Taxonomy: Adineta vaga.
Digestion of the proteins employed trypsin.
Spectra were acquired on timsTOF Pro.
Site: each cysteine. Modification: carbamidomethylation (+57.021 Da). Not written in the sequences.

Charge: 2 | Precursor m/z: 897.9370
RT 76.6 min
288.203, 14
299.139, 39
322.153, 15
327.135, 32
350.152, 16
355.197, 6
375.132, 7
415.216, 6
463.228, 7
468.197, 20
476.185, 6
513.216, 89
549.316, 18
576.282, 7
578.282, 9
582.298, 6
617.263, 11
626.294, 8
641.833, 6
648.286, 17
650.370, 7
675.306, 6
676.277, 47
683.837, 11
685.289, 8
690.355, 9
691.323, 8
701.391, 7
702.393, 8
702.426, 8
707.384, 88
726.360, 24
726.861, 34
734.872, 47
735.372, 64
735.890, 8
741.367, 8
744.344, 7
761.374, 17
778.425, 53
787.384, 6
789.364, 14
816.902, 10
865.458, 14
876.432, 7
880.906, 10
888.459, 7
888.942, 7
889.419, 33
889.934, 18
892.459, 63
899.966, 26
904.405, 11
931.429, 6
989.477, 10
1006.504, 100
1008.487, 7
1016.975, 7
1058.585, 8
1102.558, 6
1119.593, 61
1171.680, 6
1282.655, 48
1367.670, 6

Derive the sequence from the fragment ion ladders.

The precursor appears at m/z 897.9370 with charge 2+; its neutral mass is 1793.859 Da.

For the y series, read from the C-terminus and start from water plus a proton (19.018):
y2 288.203: +269.185 = a gap that fits L/I + R (order open)
y4 549.316: +261.113 = a gap that fits F + N (order open)
y5 650.370: +101.054 = T
y6 707.384: +57.014 = G
y7 778.425: +71.041 = A
y8 892.459: +114.034 = N
y9 1006.504: +114.045 = N
y10 1119.593: +113.089 = L/I
y11 1282.655: +163.062 = Y
Remainder from the last y ion to MH+: 512.21 = a stretch of undetermined residues

b ions, from the N-terminus, starting at a proton (1.007):
b2 327.135: +326.128 = a mass that would fit Y + Y
b3 513.216: +186.081 = W
b4 676.277: +163.061 = Y
b5 789.364: +113.087 = L/I

These steps get as far as {326.128}WYLNNAGT{261.113}{269.185}, leaving the gaps open. Leu and Ile weigh the same, so both are written L.

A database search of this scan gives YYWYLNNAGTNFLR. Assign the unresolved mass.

YY accounts for the 326.128 gap (calc. 326.127).
NF accounts for the 261.113 gap (calc. 261.111).
LR accounts for the 269.185 gap (calc. 269.185).
Whole peptide: calculated 1793.853 Da, measured 1793.859.

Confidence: very high, 99%
Fragment ions:
- 288.203: y2+
- 299.139: a2+
- 322.153: YW-CO internal
- 327.135: b2+
- 350.152: YW internal
- 513.216: b3+
- 549.316: y4+
- 626.294: YWYL internal
- 641.833: y11++
- 648.286: a4+
- 650.370: y5+
- 676.277: b4+
- 690.355: y6-NH3+
- 707.384: y6+
- 726.360: y12-NH3++
- 726.861: y12-NH3++ M+1
- 734.872: y12++
- 735.372: y12++ M+1
- 778.425: y7+
- 789.364: b5+
- 889.419: p-NH3++
- 892.459: y8+
- 989.477: y9-NH3+
- 1006.504: y9+
- 1102.558: y10-NH3+
- 1119.593: y10+
- 1282.655: y11+